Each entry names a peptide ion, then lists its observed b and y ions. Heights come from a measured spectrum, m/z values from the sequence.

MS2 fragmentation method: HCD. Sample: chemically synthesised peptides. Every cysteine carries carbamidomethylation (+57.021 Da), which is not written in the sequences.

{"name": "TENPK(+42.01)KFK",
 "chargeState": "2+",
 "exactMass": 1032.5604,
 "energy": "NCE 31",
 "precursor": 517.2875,
 "mz": [689.434,231.098,803.477,402.242,345.221,294.181,422.276,345.140,147.113,466.764,592.382,932.520,887.462,612.299],
 "intensity": [1.00,0.85,0.80,0.50,0.25,0.14,0.14,0.13,0.12,0.10,0.09,0.05,0.04,0.02],
 "ion": ["y5","b2","y6","y6 2+","y5 2+","y2","y3","b3","y1","y7 2+","y4","y7","b7","b5"]}

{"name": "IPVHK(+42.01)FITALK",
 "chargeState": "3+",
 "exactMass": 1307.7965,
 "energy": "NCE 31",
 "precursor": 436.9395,
 "mz": [500.303,598.364,147.113,432.282,862.540,692.434,260.197,999.599,549.837,545.366,331.234,764.445,211.144,382.726,617.377,1049.614],
 "intensity": [1.00,0.81,0.42,0.35,0.33,0.30,0.29,0.26,0.20,0.18,0.13,0.12,0.02,0.02,0.02,0.02],
 "ion": ["y8 2+","y10 2+","y1","y4","y7","y6","y2","y8","y9 2+","y5","y3","b6","b2","b6 2+","b5","b9"]}

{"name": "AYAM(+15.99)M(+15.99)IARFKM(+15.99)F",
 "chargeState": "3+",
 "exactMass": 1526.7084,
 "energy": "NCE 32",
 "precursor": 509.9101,
 "mz": [647.311,235.108,313.122,815.423,166.086,611.793,928.507,538.275,1075.543,728.843,744.386,306.145,408.215,441.217,588.285,464.757],
 "intensity": [1.00,0.71,0.53,0.53,0.42,0.42,0.38,0.36,0.27,0.13,0.11,0.09,0.09,0.09,0.09,0.04],
 "ion": ["y10 2+","b2","y2","y6","y1","y9 2+","y7","y8 2+","y8","y11 2+","y5","b3","y6 2+","y3","y4","y7 2+"]}

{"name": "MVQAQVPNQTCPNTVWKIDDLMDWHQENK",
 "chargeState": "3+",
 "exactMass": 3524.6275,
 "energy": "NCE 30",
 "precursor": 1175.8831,
 "mz": [1436.167,359.175,430.212,841.395,1435.155,558.270,328.162,657.339,655.316,231.116,518.257,1200.547,956.422,1430.600,1087.463,1135.039,1315.574,261.156,836.393,929.433,1215.054,1671.780,390.198],
 "intensity": [1.00,0.82,0.52,0.52,0.49,0.48,0.43,0.43,0.28,0.25,0.20,0.18,0.11,0.11,0.10,0.10,0.10,0.05,0.05,0.05,0.05,0.05,0.03],
 "ion": ["b24 2+","b3","b4","y6","y23 2+","b5","y5 2+","b6","y5","b2","y4","y9","y7","y11","y8","y18 2+","y10","y2","y13 2+","y14 2+","y19 2+","y13","y3"]}

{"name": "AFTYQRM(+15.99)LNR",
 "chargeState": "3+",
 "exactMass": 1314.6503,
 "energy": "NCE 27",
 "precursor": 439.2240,
 "mz": [549.281,498.756,622.814,219.113,417.224,175.119,353.195,320.160],
 "intensity": [1.00,0.21,0.12,0.10,0.07,0.02,0.02,0.01],
 "ion": ["y4","y7 2+","y9 2+","b2","y6 2+","y1","y5 2+","b3"]}

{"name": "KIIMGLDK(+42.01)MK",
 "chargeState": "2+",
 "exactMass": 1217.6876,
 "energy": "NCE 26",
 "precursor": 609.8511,
 "mz": [977.516,864.432,1090.600,733.391,242.186,355.270,448.259,147.113,486.311,771.443,1072.589,563.286,941.549,278.153,676.370],
 "intensity": [1.00,0.49,0.38,0.37,0.17,0.11,0.10,0.09,0.09,0.08,0.07,0.06,0.04,0.03,0.03],
 "ion": ["y8","y7","y9","y6","b2","b3","y3","y1","b4","b7","b9","y4","b8","y2","y5"]}

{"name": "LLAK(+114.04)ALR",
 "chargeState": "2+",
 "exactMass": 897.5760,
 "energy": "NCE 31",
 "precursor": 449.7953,
 "mz": [672.415,785.499,601.378,227.175,359.240,393.253,336.711,175.119,288.203,301.193,298.213],
 "intensity": [1.00,0.24,0.18,0.15,0.11,0.09,0.08,0.06,0.04,0.02,0.01],
 "ion": ["y5","y6","y4","b2","y3","y6 2+","y5 2+","y1","y2","y4 2+","b3"]}

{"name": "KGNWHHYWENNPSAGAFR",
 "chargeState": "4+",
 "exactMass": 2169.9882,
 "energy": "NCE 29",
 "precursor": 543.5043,
 "mz": [521.283,733.821,450.246,676.800,608.315,353.188,705.368,619.778,623.305,175.119,555.257,322.187,462.217,489.550,760.364,380.686,923.427,451.535,486.246,261.145,312.156],
 "intensity": [1.00,0.99,0.70,0.56,0.51,0.49,0.31,0.21,0.15,0.13,0.10,0.07,0.07,0.07,0.07,0.06,0.06,0.03,0.03,0.02,0.02],
 "ion": ["y5","b11 2+","y4","b10 2+","y6","y7 2+","y7","b9 2+","b5","y1","b8 2+","y2","b7 2+","b11 3+","b6","b6 2+","b7","b10 3+","b4","y5 2+","b5 2+"]}

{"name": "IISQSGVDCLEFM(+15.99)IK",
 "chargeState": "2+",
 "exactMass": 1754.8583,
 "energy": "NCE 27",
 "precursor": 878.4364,
 "mz": [1314.607,1071.485,227.175,1227.575,1529.697,554.301,683.343,147.113,956.458,765.352,796.427,1170.553,407.232,260.197,314.207,721.836,529.298,657.807,685.388,442.266,800.415,1202.572],
 "intensity": [1.00,0.97,0.81,0.66,0.62,0.42,0.32,0.28,0.26,0.23,0.21,0.20,0.19,0.17,0.16,0.13,0.12,0.12,0.12,0.09,0.08,0.08],
 "ion": ["y11","y8","b2","y10","y13","y4","y5","y1","y7","y13 2+","y6","y9","y3","y2","b3","y12 2+","b5","y11 2+","b7","b4","b8","b11"]}

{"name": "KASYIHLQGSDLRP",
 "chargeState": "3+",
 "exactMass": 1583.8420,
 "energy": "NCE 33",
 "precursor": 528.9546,
 "mz": [385.256,728.881,644.336,772.395,511.773,350.692,693.362,885.479,700.378,600.804,563.319,1022.538,407.235,471.264,116.071,568.315,813.462,200.139,587.315,649.846,500.283,272.172,386.701,443.243,450.235,499.775,287.171,1135.622],
 "intensity": [1.00,0.43,0.39,0.34,0.30,0.29,0.28,0.22,0.16,0.14,0.13,0.11,0.10,0.09,0.08,0.08,0.07,0.05,0.05,0.05,0.04,0.03,0.02,0.02,0.02,0.02,0.01,0.01],
 "ion": ["y3","y13 2+","y6","y7","y9 2+","b6 2+","y12 2+","y8","b6","b11 2+","b5","y9","b7 2+","b8 2+","y1","y10 2+","b7","b2","y5","y11 2+","y4","y2","y7 2+","y8 2+","b4","b9 2+","b3","y10"]}

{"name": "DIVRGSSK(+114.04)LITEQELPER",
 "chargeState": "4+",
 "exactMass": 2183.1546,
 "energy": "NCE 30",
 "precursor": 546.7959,
 "mz": [401.214,514.298,643.341,771.400,175.119,835.939,229.118,707.388,1001.490,535.801,642.867,715.373,957.511,592.343,628.341,652.688,1070.595,900.442,1183.679,304.162,484.288,892.481,257.653,479.259,501.249,735.402],
 "intensity": [1.00,0.26,0.26,0.22,0.13,0.11,0.10,0.08,0.07,0.06,0.06,0.06,0.06,0.05,0.05,0.05,0.05,0.04,0.04,0.03,0.03,0.03,0.02,0.02,0.02,0.02],
 "ion": ["y3","y4","y5","y6","y1","b14 2+","b2","b12 2+","y8","b9 2+","b11 2+","b7","b8","b10 2+","b6","y16 3+","b9","y7","b10","y2","b4","b15 2+","y4 2+","b8 2+","y8 2+","y11 2+"]}

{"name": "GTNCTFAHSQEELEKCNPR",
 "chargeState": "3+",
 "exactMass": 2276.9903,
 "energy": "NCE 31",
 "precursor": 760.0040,
 "mz": [872.907,923.431,763.854,799.373,1003.446,674.340,803.383,546.245,1060.468,695.325,916.467,272.172,1045.510,1389.643,159.076,458.737,523.258,1174.552,337.674,386.215,273.119,433.150,1052.447,175.119,617.251,587.780,681.773,1233.495],
 "intensity": [1.00,1.00,0.82,0.75,0.75,0.57,0.57,0.54,0.43,0.39,0.36,0.25,0.25,0.25,0.21,0.21,0.18,0.18,0.14,0.14,0.11,0.11,0.11,0.07,0.07,0.04,0.04,0.04],
 "ion": ["y14 2+","y15 2+","y12 2+","y13 2+","y16 2+","y5","y6","y4","y17 2+","y11 2+","y7","y2","y8","y11","b2","y7 2+","y8 2+","y9","y5 2+","y3","b3","b4","b18 2+","y1","b11 2+","y9 2+","b12 2+","b11"]}

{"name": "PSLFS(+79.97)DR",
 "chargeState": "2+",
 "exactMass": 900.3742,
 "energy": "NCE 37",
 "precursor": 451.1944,
 "mz": [175.119,185.092,290.146,298.176],
 "intensity": [1.00,0.43,0.17,0.04],
 "ion": ["y1","b2","y2","b3"]}